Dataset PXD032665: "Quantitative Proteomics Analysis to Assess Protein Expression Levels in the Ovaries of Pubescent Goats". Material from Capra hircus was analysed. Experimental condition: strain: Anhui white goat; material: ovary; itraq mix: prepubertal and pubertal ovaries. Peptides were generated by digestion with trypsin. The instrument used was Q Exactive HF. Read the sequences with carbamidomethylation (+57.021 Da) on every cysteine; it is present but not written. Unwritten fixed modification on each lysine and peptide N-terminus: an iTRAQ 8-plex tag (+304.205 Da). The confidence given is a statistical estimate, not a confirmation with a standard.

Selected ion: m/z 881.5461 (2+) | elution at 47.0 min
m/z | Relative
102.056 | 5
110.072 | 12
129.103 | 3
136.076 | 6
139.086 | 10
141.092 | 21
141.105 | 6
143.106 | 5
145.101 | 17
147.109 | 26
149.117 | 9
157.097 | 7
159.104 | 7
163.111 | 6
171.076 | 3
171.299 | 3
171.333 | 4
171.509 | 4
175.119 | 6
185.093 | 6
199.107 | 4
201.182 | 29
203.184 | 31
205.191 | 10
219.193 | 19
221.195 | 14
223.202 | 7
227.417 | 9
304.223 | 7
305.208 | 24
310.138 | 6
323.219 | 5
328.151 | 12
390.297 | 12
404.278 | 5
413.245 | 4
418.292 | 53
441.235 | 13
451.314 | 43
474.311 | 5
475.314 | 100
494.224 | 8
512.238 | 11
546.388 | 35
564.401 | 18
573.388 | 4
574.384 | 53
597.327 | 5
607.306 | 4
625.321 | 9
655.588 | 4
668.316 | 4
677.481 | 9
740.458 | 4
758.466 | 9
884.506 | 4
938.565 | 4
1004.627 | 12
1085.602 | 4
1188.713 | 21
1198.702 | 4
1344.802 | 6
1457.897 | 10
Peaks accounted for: 451.31 = y1, 564.40 = y2, 677.48 = y3, 1004.63 = y6, 1188.71 = y8, 1344.80 = y10, 418.29 = b1, 475.31 = b2, 574.38 = b3, 758.47 = b5, 1085.60 = b8, 1198.70 = b9, 740.46 = b5-H2O, 938.57 = b7-H2O, 390.30 = a1, 546.39 = a3, 129.10 = int(GV-CO), 157.10 = int(GV), 199.11 = int(PT), 310.14 = int(PTE-H2O), 328.15 = int(PTE), 441.24 = int(PTEI), 102.06 = imm(E), 305.21 = cleaved tag
Possible peptides:
- IGVPSPTEIIK	99%
PTMs: only the fixed ones
Chemical formula: C67[13C]14H140N18[15N]2O22
Calculated monoisotopic mass: 1761.0861 Da
Precursor mass error: -4.8 ppm
Intensity explained: 56%
Protein match: Nucleolar RNA helicase 2 (DDX21, A0A452DKJ9)
Residues: 534-544
Residues the ladder does not order: P4-S5, P6-E8